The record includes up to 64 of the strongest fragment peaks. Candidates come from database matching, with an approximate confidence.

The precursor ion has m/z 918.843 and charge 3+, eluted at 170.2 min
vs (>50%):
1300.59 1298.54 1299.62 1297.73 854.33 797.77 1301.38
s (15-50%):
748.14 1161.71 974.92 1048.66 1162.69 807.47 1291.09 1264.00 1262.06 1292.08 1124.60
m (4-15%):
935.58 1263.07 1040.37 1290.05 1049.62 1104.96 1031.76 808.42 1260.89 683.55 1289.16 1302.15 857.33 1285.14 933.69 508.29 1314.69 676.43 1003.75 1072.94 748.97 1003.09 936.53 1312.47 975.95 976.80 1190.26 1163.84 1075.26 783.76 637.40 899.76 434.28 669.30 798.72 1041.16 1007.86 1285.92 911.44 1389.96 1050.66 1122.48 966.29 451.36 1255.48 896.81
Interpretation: [TMTpro]-ELEQEK[TMTpro]EVLLQGLEMMAR
ID confidence: confident, 99%
Lower-ranked matches: none
PTMs: a TMTpro tag on the N-terminus and a TMTpro tag on K6
Matched intensity: 42%
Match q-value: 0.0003
Taxon: Homo sapiens
Stretches of unproven order: Q4-E5
Peak assignments:
  508.29 y4
  637.40 y5
  807.47 y7
  935.58 y8
  1048.66 y9
  1161.71 y10
  1260.89 y11
  1389.96 y12
  1040.37 y15++
  1104.96 y16++
  434.28 b1
  676.43 b3
  933.69 b5
  683.55 b6++
  748.14 b7++
  797.77 b8++
  854.33 b9++
  974.92 b11++
  1003.09 b12++
  1124.60 b14++
  1255.48 b16++
  1291.09 b17++
  808.42 y7 iso1
  936.53 y8 iso1
  1049.62 y9 iso1
  1162.69 y10 iso1

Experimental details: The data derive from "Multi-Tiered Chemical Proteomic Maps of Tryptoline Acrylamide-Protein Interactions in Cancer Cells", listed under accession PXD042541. Biological source: Homo sapiens. The proteins underwent trypsin digestion. The experiment used CID for fragmentation. MS2 resolution: low (0.5 m/z tolerance).